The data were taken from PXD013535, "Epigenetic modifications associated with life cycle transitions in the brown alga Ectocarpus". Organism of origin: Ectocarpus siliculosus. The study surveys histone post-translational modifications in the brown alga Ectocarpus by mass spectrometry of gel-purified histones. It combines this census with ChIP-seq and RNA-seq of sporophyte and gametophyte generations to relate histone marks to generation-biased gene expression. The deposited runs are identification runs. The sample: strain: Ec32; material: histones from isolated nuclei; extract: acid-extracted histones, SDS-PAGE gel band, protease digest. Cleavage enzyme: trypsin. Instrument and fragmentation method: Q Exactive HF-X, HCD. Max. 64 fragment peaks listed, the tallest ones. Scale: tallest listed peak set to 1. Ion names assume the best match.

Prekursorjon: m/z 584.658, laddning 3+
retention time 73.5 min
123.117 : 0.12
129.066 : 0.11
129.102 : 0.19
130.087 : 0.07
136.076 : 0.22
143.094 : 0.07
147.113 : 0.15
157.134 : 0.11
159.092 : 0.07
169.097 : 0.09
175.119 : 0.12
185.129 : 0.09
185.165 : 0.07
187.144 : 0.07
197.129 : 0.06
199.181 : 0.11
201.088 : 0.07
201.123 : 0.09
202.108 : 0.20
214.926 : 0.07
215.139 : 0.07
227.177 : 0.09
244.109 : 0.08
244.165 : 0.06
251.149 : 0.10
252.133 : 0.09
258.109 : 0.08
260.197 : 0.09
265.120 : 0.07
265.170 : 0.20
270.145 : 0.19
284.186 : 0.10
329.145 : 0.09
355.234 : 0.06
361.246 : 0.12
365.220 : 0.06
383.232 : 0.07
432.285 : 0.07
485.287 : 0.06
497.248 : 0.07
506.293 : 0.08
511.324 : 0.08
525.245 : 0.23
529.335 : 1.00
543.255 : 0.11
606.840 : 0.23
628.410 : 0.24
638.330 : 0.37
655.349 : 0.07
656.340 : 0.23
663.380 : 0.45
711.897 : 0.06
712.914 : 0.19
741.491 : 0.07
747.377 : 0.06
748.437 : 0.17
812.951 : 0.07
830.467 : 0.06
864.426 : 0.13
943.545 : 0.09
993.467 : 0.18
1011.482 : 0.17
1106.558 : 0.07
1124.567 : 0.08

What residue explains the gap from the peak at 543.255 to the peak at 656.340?
The gap equals 113.085 and corresponds to leucine or isoleucine (L/I), which has a residue mass of 113.084.

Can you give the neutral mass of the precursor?
M = (m/z − 1.00728) × 3 = 1750.952 Da.

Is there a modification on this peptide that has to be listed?
The answer is no.

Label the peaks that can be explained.
529.335 [y5+], 638.330 [b5-H2O+], 628.410 [y6+], 525.245 [b4-H2O+], 656.340 [b5+], 136.076 [Y immonium], 265.170 [y5++], 129.102 [y1-H2O+], 270.145 [internal PAT], 993.467 [b8-H2O+], 1011.482 [b8+], 147.113 [y1+], 864.426 [b7-H2O+], 361.246 [y3+], 543.255 [b4+], 251.149 [internal LH], 169.097 [internal PA], 260.197 [y2+], 252.133 [internal PAT-H2O], 511.324 [y5-H2O+], 1124.567 [b9+], 383.232 [internal PATL], 1106.558 [b9-H2O+], 265.120 [a2+], 215.139 [internal TL], 741.491 [y7+], 432.285 [y4+], 187.144 [internal TL-CO], 130.087 [y1-NH3+], 197.129 [internal VP]

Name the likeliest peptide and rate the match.
EYLHLPEEIVPATLK (confidence 0.99)

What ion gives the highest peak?
m/z 529.335 is identified as y5+, representing the last 5 residues (PATLK), charge 1+.